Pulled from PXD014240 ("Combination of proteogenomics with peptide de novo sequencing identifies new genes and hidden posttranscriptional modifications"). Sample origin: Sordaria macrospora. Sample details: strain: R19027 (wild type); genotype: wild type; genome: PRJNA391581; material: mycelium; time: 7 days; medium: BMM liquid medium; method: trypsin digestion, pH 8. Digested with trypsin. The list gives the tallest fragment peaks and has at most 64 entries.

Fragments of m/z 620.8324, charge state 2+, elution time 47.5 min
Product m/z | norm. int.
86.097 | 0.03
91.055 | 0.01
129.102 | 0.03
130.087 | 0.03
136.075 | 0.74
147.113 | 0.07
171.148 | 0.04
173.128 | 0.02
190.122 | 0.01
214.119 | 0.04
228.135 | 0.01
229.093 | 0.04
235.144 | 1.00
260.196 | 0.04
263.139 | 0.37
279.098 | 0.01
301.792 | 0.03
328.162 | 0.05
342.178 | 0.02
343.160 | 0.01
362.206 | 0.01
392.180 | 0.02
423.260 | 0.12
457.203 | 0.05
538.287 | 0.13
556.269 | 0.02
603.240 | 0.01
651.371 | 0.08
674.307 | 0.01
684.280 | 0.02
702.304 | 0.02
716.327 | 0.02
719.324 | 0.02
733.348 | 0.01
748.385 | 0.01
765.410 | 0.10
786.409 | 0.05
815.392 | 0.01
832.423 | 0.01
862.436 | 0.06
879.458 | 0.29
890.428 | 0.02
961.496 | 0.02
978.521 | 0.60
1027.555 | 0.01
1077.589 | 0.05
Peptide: YVVNNIDYLK
P(correct): 0.99
Elemental formula: C58H89N13O17
Monoisotopic mass: 1239.6499 Da
Mass error: +0.2 ppm
Share of listed intensity explained: 92%
Protein match: Fructose-bisphosphate aldolase (SMACR_08213, A0A8S8ZDL3)
Neutral mass: 1239.650 Da
Peak labels: [(86.097, "imm. L/I"), (129.102, "y1-H2O"), (130.087, "y1-NH3"), (136.075, "imm. Y"), (147.113, "y1"), (214.119, "internal-VN"), (228.135, "internal-NI"), (229.093, "internal-NN"), (235.144, "a2"), (260.196, "y2"), (263.139, "b2"), (279.098, "internal-DY"), (328.162, "internal-VNN"), (342.178, "internal-NNI"), (343.160, "internal-NID"), (362.206, "b3"), (392.180, "internal-IDY"), (423.260, "y3"), (457.203, "internal-NNID"), (538.287, "y4"), (651.371, "y5"), (748.385, "y6-NH3"), (765.410, "y6"), (862.436, "y7-NH3"), (879.458, "y7"), (961.496, "y8-NH3"), (978.521, "y8"), (1077.589, "y9")]